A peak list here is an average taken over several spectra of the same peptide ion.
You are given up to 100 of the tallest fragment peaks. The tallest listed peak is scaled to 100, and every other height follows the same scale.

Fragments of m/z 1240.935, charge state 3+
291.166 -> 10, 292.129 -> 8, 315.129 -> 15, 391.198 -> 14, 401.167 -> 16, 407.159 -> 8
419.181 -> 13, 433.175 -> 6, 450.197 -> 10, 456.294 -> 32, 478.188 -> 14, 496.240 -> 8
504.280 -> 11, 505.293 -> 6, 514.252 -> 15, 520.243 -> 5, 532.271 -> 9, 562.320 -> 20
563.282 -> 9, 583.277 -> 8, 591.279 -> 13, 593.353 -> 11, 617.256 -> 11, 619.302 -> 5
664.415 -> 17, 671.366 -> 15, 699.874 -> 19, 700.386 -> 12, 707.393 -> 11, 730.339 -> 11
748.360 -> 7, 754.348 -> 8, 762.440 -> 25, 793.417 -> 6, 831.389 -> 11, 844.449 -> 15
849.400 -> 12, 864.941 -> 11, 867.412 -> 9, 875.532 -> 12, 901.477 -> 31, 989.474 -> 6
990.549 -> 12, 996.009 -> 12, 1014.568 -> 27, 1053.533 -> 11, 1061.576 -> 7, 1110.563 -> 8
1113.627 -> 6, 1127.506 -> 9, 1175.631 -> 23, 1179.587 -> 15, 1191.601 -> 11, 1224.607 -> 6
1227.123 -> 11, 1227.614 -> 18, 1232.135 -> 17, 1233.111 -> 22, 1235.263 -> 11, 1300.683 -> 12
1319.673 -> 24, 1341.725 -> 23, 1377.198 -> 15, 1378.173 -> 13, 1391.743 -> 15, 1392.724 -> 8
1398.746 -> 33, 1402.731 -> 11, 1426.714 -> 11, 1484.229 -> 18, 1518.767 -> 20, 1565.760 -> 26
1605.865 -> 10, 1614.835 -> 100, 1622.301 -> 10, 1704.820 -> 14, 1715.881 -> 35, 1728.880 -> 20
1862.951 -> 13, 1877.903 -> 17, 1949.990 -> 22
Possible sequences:
- ADGAYLYDVDGKAYIDYVGSWGPMVLGHNHPAIR: confident, 99%
Elemental formula: C170H246N44O49S; Intensity explained: 44%; Bonds covered: 21 of 33; Protein match: Glutamate-1-semialdehyde 2,1-aminomutase (hemL, P23893)
Peak assignments: 456.294 is y4, 593.353 is y5 +H, 707.393 is y6 +N, 844.449 is y7 +H, 901.477 is y8 +G, 1014.568 is y9 +L, 1113.627 is y10 +V, 1341.725 is y12 +PM, 671.366 is y12++, 1398.746 is y13 +G, 699.874 is y13++, 1728.880 is y16 +GSW, 864.941 is y16++, 996.009 is y18++ +YV, 1053.533 is y19++ +D, 1191.601 is y21++ +YI, 1227.123 is y22++ +A, 1319.673 is y24++ +GK, 1377.198 is y25++ +D, 1426.714 is y26++ +V, 1484.229 is y27++ +D, 1565.760 is y28++ +Y, 1622.301 is y29++ +L, 315.129 is b4, 478.188 is b5 +Y, 591.279 is b6 +L, 754.348 is b7 +Y, 450.197 is a5, 563.282 is a6, 1235.263 is p-NH3+++, 292.129 is int GAY, 407.159 is int DGAY, 700.386 is y13++ isotope, 1227.614 is y22++ isotope

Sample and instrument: The material is from Escherichia coli. The spectra were recorded with HCD fragmentation.